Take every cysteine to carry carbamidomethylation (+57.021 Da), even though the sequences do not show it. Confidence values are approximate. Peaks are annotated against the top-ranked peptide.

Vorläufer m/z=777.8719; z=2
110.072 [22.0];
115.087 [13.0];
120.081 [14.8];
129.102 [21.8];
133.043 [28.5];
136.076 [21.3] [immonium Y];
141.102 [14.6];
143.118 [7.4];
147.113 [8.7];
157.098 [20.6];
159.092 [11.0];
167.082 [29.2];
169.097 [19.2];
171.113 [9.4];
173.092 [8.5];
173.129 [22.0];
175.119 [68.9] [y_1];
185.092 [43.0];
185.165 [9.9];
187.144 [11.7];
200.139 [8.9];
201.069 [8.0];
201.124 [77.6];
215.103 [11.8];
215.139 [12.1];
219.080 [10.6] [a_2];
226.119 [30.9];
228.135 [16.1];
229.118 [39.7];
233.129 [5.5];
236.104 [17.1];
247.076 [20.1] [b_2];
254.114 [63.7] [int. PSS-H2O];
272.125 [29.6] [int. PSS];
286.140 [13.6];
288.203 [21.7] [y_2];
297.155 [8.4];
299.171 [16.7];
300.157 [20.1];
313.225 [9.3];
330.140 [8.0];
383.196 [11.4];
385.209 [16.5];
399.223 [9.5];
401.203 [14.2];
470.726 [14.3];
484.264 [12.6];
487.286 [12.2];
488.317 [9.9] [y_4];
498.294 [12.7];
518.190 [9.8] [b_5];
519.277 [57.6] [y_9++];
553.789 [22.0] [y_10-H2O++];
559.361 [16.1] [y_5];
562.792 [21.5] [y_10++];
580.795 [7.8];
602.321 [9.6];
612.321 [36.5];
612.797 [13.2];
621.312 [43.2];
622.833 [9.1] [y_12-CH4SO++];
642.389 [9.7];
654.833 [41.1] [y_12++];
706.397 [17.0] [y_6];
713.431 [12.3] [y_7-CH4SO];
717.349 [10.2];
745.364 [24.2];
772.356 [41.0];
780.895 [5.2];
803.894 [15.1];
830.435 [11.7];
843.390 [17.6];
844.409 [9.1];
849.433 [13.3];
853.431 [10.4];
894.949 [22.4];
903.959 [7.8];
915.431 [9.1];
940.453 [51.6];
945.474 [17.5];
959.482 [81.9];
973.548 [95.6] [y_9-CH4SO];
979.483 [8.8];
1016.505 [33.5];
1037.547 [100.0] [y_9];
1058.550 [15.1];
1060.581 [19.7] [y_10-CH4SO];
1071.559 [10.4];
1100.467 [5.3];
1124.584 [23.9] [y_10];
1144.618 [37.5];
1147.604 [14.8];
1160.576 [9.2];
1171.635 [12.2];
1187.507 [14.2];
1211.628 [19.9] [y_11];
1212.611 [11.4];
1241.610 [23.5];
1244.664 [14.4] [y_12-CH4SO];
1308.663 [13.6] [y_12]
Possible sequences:
- MDPSSPYAM[Oxidation]ASLLR | 0.99
Modifications: oxidation on M9
Theoretical neutral mass: 1553.7218 Da
Precursor mass error: +4.8 ppm
Intensity explained: 35%
Bonds covered: 9 of 13
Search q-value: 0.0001
Protein match: Phosphoglucomutase (pgm, Q0RPE8)
Location: 287-300
Organism: Frankia alni
Measured neutral mass: 1553.729 Da
Stretches of unproven order: M1-D2, P6-A8, S11-L12

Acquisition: Sample species: Frankia alni ACN14a. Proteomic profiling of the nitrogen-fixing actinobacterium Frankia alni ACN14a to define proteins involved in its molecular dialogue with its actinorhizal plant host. Conditions of this sample: strain: ACN14a. The protease here was trypsin. Instrument: Q Exactive.